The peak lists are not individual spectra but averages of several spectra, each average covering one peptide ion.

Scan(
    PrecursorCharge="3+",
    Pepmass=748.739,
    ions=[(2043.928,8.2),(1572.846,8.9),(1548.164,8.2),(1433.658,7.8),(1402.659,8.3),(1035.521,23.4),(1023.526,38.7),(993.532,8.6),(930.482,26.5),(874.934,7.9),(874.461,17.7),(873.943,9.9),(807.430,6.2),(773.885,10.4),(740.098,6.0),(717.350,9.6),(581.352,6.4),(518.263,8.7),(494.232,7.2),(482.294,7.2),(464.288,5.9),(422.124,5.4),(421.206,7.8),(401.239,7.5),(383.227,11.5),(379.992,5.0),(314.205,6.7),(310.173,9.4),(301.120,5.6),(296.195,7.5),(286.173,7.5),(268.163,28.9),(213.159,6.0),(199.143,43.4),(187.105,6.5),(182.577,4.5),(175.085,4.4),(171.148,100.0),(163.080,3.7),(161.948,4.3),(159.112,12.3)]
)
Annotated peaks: y11 at 1433.658, y11++ at 717.350, y12++ +L at 773.885, y14++ +TV at 873.943, y15++ +L at 930.482, y17++ +SV at 1023.526, b2 +VV at 199.143, b3 +S at 286.173, y8-H2O at 1035.521, y8-H2O++ at 518.263, b3-H2O at 268.163, b6-H2O at 581.352, a2 at 171.148, int VS-CO at 159.112, int VS at 187.105, int VL at 213.159, int VLT-H2O at 296.195, int VLT at 314.205, int SVLT at 401.239, int KEY at 421.206, int LHQD at 494.232
First choice: VVSVLTVLHQDWLNGKEYK(ox) (confidence 90%)
Molecular formula: C103H162N26O30
Explained intensity: 72%
Residues whose order the peaks leave open: T6-V7, H9-K19

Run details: Fragmentation type: HCD.